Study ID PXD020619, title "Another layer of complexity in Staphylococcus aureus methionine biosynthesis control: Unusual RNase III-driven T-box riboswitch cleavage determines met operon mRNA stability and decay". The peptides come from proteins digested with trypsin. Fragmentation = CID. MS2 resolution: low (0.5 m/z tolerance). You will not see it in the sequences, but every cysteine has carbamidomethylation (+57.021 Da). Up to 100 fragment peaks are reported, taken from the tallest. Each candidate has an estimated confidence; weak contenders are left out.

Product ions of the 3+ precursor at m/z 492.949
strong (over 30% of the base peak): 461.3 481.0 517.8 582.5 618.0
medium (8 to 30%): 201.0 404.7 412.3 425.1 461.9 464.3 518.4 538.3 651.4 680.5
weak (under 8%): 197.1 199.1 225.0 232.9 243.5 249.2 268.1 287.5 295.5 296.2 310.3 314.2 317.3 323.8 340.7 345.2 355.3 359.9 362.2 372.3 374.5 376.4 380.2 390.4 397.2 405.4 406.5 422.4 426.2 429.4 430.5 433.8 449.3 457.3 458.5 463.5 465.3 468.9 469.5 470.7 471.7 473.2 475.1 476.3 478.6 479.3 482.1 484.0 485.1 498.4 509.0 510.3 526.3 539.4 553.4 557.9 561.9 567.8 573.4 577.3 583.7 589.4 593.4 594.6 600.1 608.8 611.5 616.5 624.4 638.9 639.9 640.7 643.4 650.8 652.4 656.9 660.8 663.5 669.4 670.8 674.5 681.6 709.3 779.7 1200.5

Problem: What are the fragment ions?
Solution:
y4: 464.3
y6: 680.5
y6++: 340.7
y7++: 404.7
y8++: 461.3
y9++: 517.8
y10++: 582.5
y11++: 618.0
y11+++: 412.3
y9-H2O++: 509.0
y10-H2O++: 573.4
b2-H2O: 225.0
b3-H2O: 296.2
b4-H2O: 425.1
b5-H2O: 538.3
b6-H2O: 651.4
b12-H2O++: 656.9
b4-H2O M+1: 426.2
y4 M+1: 465.3
b5-H2O M+1: 539.4
b6-H2O M+1: 652.4
y6 M+1: 681.6

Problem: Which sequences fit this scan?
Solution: EIAEILKSEGFIK
Confidence: almost certain, 99%

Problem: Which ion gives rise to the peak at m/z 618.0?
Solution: The peak at m/z 618.0 is assigned to y11++, which represents the last 11 residues (AEILKSEGFIK), charge 2+.

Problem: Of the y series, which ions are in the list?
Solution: y4, y6, y7, y8, y9, y10 and y11.

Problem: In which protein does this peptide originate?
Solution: Small ribosomal subunit protein uS8 (rpsH, A6QJ78), residues 35 to 47.